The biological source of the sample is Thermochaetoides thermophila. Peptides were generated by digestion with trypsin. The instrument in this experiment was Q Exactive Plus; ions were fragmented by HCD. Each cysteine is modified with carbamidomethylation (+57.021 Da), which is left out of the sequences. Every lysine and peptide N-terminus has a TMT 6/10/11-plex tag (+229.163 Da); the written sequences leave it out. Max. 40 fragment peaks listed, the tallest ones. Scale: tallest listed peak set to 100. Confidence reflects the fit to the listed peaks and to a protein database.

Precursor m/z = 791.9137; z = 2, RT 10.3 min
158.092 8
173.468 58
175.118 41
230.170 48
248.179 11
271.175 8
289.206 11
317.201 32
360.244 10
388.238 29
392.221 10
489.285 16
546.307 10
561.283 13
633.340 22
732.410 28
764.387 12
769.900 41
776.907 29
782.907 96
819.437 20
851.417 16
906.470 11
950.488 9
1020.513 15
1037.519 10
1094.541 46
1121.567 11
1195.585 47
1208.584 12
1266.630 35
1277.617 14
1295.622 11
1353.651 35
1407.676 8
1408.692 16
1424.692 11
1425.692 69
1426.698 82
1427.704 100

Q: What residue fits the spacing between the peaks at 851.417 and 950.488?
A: The spacing comes out at 99.071. That corresponds to valine (V), residue mass 99.068.

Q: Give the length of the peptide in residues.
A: A total of 14 residues.

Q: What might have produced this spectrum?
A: SATGSVSSNTSSLR
Est. probability: 0.99

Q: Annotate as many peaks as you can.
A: y1-NH3 at 158.092, y1 at 175.118, whole tag at 230.170, y2-NH3 at 271.175, a1 at 289.206, b1 at 317.201, a2 at 360.244, b2 at 388.238, b3 at 489.285, b4 at 546.307, b5 at 633.340, b6 at 732.410, y7 at 764.387, parent-H2O++ at 782.907, b7 at 819.437, y8 at 851.417, b8 at 906.470, y9 at 950.488, b9 at 1020.513, y10 at 1037.519, y11 at 1094.541, b10 at 1121.567, y12 at 1195.585, b11 at 1208.584, y13 at 1266.630, b12-H2O at 1277.617, b12 at 1295.622, b13 at 1408.692

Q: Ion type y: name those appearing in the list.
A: y1, y7, y8, y9, y10, y11, y12 and y13.

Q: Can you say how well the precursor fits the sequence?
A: Theory gives m/z 791.9153; the error is then -2.1 ppm.

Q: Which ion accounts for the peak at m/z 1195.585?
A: The peak at m/z 1195.585 belongs to y12, i.e. the last 12 residues (TGSVSSNTSSLR), charge 1+.